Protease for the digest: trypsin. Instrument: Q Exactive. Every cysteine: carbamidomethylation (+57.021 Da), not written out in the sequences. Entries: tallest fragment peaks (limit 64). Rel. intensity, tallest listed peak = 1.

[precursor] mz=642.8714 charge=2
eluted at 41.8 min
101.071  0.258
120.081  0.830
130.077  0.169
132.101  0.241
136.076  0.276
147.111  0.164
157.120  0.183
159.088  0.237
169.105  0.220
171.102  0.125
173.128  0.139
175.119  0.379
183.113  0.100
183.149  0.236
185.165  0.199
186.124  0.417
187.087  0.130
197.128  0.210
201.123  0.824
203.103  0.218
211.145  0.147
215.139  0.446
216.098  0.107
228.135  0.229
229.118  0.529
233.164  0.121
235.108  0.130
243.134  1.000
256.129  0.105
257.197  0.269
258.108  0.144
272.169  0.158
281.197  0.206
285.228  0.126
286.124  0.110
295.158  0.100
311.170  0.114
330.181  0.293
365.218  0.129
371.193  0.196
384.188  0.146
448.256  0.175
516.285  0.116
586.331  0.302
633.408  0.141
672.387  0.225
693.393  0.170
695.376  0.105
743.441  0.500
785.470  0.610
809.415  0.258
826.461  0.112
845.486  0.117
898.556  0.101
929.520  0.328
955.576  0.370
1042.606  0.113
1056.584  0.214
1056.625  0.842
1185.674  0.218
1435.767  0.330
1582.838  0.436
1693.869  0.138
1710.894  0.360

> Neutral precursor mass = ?
(m/z − 1.00728) × 2 = 1283.728 Da.

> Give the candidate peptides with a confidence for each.
LEIWGQGQLLK, firm

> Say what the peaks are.
immonium Q (101.07) | y_1 (147.11) | a_2 (215.14) | b_2 (243.13) | y_10++ (586.33) | y_7 (743.44) | y_8 (929.52) | y_9 (1042.61)

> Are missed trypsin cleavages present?
No missed cleavages.